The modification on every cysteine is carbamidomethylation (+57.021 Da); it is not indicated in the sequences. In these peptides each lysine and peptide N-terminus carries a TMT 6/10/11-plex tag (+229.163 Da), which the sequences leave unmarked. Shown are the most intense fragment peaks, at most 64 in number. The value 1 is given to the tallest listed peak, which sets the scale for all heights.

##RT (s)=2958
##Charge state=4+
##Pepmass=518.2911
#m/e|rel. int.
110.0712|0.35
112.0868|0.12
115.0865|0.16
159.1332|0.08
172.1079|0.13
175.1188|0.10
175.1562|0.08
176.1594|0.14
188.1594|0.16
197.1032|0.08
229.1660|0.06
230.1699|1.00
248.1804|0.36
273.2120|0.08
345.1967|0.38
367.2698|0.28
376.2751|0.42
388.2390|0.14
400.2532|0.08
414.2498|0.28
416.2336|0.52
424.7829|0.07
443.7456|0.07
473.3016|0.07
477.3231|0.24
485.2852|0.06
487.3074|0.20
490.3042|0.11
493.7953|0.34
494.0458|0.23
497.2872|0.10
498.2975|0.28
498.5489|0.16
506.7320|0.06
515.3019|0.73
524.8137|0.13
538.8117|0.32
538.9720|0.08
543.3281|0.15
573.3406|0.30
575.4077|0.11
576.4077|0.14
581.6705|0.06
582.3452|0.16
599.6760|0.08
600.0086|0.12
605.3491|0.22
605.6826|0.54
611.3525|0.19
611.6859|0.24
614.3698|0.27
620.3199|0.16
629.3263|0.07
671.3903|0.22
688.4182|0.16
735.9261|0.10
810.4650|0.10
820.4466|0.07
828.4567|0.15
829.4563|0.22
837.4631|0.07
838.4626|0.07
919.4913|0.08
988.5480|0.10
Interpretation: DAVVGRPS[Phospho]MDKK - 0.99
Modifications: phosphorylation on S8 | Formula: C78[13C]12H156N20[15N]3O27PS | Calculated monoisotopic mass: 2069.1313 Da | Error: +1.9 ppm | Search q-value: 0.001 | From protein: Atlastin-3 (ATL3, Q6DD88) | Taxon: Homo sapiens | Order taken from the database: P7-S8
Annotated peaks: 112.0868 is Imm-R-17; 230.1699 is tag ion; 345.1967 is b1; 367.2698 is y2(2+); 376.2751 is y1; 388.2390 is a2; 414.2498 is b6(2+); 416.2336 is b2; 424.7829 is y3(2+); 487.3074 is a3; 490.3042 is y4(2+); 493.7953 is precursor-98(4+); 494.0458 is precursor-98(4+) iso1; 497.2872 is b3-18; 515.3019 is b3; 524.8137 is y5-98(2+); 573.3406 is y6-98(2+); 614.3698 is b4; 620.3199 is b10-98(2+); 671.3903 is b5; 810.4650 is b6-17

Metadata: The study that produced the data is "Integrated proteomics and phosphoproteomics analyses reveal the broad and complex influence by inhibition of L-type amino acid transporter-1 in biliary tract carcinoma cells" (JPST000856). The sample originates from Homo sapiens. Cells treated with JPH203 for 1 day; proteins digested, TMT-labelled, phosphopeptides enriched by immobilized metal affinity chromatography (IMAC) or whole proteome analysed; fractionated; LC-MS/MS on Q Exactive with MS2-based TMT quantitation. The sample: strain: KKU-213; material: biliary tract cancer cells; extract: IMAC phosphopeptide enrichment. Digestion: trypsin. The instrument was Q Exactive.